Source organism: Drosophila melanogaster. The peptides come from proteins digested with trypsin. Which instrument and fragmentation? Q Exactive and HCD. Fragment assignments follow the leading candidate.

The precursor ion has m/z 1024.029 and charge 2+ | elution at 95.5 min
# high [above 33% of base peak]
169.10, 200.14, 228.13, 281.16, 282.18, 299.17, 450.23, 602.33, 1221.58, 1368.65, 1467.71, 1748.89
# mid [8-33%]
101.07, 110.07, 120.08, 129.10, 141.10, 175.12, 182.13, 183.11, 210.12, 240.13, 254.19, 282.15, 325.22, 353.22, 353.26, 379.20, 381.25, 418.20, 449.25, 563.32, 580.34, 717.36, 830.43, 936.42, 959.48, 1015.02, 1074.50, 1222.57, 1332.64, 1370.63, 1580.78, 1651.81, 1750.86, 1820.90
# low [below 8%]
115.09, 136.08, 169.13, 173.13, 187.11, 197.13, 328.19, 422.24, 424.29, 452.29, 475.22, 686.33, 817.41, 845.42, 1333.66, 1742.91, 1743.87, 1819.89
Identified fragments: y1 +R 175.12 | y4 +GGE 418.20 | y6 +AI 602.33 | y7 +D 717.36 | y8 +I 830.43 | y9 +E 959.48 | y10 +D 1074.50 | y11 +F 1221.58 | y12 +F 1368.65 | y13 +V 1467.71 | y14 +I 1580.78 | y15 +A 1651.81 | y16 +P 1748.89 | y17 +A 1819.89 | b2 +QV 228.13 | b3 +A 299.17 | b6 +PAI 580.34 | b17 1743.87 | y15-H2O²⁺ 817.41 | b2-H2O 210.12 | b3-H2O 281.16 | b3-NH3 282.15 | b4-NH3 379.20 | b5-H2O 449.25 | b5-NH3 450.23 | b6-NH3 563.32 | a1 101.07 | a2 200.14 | prec-H2O²⁺ 1015.02 | int AP-CO 141.10 | int AP 169.10 | int APA 240.13 | int PAI 282.18 | int APAI 353.22 | int PAIV 381.25 | F immonium 120.08 | y17+i 1820.90
Match: QVAPAIVFFDEIDAIGGER
Certainty: 99%
PTMs: none
Theoretical neutral mass: 2046.0422 Da
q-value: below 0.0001
From protein: LD25466p (Dmel\CG5776, Q9VK63)
Position in protein: 626-644
Precursor neutral mass: 2046.043 Da
Order not fixed by the main ion series: Q1-V2, A14-I15